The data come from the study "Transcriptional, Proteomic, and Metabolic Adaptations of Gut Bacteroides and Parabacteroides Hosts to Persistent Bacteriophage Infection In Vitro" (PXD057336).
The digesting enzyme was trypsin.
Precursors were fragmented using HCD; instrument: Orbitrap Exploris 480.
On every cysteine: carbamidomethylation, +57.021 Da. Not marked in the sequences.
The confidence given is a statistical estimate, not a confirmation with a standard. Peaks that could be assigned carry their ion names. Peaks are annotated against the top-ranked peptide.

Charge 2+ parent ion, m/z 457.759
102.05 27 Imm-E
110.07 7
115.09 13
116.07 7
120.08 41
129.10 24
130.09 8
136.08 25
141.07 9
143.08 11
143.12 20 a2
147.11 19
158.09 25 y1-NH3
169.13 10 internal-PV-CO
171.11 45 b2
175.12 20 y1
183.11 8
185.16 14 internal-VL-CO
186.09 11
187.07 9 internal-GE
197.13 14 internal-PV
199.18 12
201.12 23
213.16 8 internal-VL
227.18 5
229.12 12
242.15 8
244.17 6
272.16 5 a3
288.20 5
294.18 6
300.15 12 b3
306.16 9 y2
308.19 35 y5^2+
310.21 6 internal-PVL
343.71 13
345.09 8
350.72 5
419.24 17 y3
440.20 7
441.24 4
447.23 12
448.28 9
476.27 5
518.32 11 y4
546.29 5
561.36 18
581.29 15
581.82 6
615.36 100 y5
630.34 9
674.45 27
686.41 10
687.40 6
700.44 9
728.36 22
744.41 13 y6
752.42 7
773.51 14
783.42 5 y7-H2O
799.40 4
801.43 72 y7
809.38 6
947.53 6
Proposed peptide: IGEPVLMR (prob. 99%)
Monoisotopic mass: 913.5055 Da | Cleavages seen: 7 of 7 | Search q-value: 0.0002 | Measured neutral mass: 913.503 Da
Looks chimeric with: AAVLLTVTK [z=2] - 143.08 = b2, 147.11 = y1, 242.15 = b3, 448.28 = y4, 561.36 = y5, 674.45 = y6, 773.51 = y7